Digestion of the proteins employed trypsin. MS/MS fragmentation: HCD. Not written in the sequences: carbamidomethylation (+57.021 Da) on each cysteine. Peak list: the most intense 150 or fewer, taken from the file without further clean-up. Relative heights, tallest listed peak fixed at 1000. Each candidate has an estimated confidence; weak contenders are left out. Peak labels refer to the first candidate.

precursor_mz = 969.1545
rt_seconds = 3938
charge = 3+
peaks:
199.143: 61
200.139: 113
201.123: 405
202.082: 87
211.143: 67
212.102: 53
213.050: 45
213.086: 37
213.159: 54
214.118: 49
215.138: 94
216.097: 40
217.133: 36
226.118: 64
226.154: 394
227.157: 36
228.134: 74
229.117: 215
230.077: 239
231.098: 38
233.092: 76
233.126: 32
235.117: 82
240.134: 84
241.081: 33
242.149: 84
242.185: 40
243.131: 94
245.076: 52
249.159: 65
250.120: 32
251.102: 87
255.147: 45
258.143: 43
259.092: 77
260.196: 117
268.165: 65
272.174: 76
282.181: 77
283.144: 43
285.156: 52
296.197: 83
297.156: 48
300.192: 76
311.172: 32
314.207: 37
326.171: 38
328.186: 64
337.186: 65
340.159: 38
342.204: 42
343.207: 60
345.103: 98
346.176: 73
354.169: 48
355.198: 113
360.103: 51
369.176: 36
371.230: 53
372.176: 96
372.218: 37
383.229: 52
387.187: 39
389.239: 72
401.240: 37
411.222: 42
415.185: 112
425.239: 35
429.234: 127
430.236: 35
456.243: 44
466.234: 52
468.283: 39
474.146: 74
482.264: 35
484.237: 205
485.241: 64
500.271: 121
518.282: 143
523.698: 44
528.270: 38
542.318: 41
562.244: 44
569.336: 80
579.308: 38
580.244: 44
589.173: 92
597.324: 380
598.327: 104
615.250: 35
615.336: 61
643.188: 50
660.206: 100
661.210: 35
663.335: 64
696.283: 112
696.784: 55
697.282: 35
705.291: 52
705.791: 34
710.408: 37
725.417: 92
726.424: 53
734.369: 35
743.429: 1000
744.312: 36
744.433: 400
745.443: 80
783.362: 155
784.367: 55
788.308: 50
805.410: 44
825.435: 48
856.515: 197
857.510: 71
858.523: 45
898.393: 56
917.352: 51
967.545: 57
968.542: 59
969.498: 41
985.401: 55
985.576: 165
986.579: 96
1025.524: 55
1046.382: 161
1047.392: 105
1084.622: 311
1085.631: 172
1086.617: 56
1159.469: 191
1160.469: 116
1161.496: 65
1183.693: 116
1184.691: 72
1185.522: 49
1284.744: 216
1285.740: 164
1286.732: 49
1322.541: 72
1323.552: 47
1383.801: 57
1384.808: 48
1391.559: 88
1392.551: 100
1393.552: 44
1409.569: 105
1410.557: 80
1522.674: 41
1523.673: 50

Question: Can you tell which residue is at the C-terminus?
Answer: The residue is lysine (K).

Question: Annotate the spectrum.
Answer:
int VV	199.143
int AK	200.139
int SL	201.123
a2	202.082
int IP	211.143
b2-NH3	213.050
int LV	213.159
int EL-CO	215.138
int PK	226.154
int PK isotope	227.157
int VE	229.117
b2	230.077
int EE-CO	231.098
int YS-H2O	233.092
int KE-H2O	240.134
int EE-H2O	241.081
y2-H2O	242.185
int EL	243.131
int DE	245.076
int YS	251.102
int KE	258.143
int EE	259.092
y2	260.196
int SLV-H2O	282.181
int LVT-H2O	296.197
int SLV	300.192
int LVT	314.207
int VVE	328.186
int PKE-H2O	337.186
int VEI	342.204
b3	345.103
int PKE	355.198
int DDE	360.103
int KEE-H2O	369.176
y3-H2O	371.230
int EEL	372.176
y6²⁺	372.218
int KEE	387.187
y3	389.239
int SLVT	401.240
int TVVE	429.234
int TVVE isotope	430.236
int EIPK	468.283
b4	474.146
int PKEE	484.237
int PKEE isotope	485.241
y4-H2O	500.271
y4	518.282
b9²⁺	523.698
b10²⁺	580.244
b5	589.173
int PKEEL	597.324
int PKEEL isotope	598.327
b6-NH3	643.188
b6	660.206
b6 isotope	661.210
b12-H2O²⁺	696.283
b12-H2O²⁺ isotope	696.784
b12-H2O²⁺ 2nd isotope	697.282
b12²⁺	705.291
b12²⁺ isotope	705.791
y6-H2O	725.417
y6-H2O isotope	726.424
y6	743.429
y6 isotope	744.433
y6 2nd isotope	745.443
b7	788.308
y7	856.515
b8	917.352
y8-H2O	967.545
y8-H2O isotope	968.542
b9	1046.382
b9 isotope	1047.392
y9	1084.622
y9 isotope	1085.631
b10	1159.469
b10 isotope	1160.469
y10	1183.693
y10 isotope	1184.691
y11	1284.744
y11 isotope	1285.740
b11	1322.541
b11 isotope	1323.552
y12	1383.801
y12 isotope	1384.808
b12-H2O	1391.559
b12-NH3	1392.551
b12-NH3 isotope	1393.552
b12	1409.569
b13	1522.674
b13 isotope	1523.673

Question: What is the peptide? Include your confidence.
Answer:
1. NDDEDAKEELYSLVTVVEIPKEELK | 0.99

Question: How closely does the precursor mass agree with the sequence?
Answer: Calculated m/z: 969.1570; error: -2.6 ppm.